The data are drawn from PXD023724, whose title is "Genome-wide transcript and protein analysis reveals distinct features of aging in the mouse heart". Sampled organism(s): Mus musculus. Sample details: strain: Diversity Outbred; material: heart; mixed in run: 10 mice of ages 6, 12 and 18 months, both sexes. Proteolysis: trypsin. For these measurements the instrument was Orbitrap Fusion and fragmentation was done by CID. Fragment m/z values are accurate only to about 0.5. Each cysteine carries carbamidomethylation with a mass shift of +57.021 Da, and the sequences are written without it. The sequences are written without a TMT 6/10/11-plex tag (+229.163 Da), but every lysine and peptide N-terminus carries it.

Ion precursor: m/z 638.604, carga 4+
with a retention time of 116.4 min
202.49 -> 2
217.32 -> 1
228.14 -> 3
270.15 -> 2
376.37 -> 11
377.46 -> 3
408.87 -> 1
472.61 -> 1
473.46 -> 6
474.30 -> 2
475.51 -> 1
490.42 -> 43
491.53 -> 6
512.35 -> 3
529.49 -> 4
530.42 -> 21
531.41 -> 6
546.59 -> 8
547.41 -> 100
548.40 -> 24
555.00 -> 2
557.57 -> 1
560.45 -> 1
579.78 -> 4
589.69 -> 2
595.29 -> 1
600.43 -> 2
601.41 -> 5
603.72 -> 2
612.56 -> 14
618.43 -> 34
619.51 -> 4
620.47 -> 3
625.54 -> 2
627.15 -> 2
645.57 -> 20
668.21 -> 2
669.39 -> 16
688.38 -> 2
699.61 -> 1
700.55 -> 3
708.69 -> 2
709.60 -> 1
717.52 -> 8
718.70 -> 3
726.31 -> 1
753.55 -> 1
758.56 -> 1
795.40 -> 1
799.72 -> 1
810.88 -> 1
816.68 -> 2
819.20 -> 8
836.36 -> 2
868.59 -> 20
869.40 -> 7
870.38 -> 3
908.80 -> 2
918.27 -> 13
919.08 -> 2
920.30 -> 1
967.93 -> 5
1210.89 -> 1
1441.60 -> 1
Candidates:
1) IHLDCPGSTPDTIVVVAGNK	99%
PTMs: only the fixed ones
Share of listed intensity explained: 78%
Bond coverage: 8 of 19
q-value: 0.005
Source protein: Myosin-binding protein C, cardiac-type (Mybpc3, Q3UIK0)
Position in protein: 651-670
Organism: Mus musculus
Measured neutral mass: 2550.387 Da
Explained peaks: 376.37 is y1; 490.42 is y2; 547.41 is y3; 618.43 is y4; 717.52 is y5; 816.68 is y6; 708.69 is b4; 819.20 is b13^2; 918.27 is b15^2; 473.46 is y2-NH3; 529.49 is y3-H2O; 530.42 is y3-NH3; 601.41 is y4-NH3; 700.55 is y5-NH3; 546.59 is b8-H2O^2; 645.57 is b10-H2O^2; 868.59 is b5 or b14^2; 377.46 is y1 13C; 474.30 is y2-NH3 13C; 491.53 is y2 13C; 531.41 is y3-NH3 13C; 548.40 is y3 13C; 619.51 is y4 13C; 709.60 is b4 13C; 718.70 is y5 13C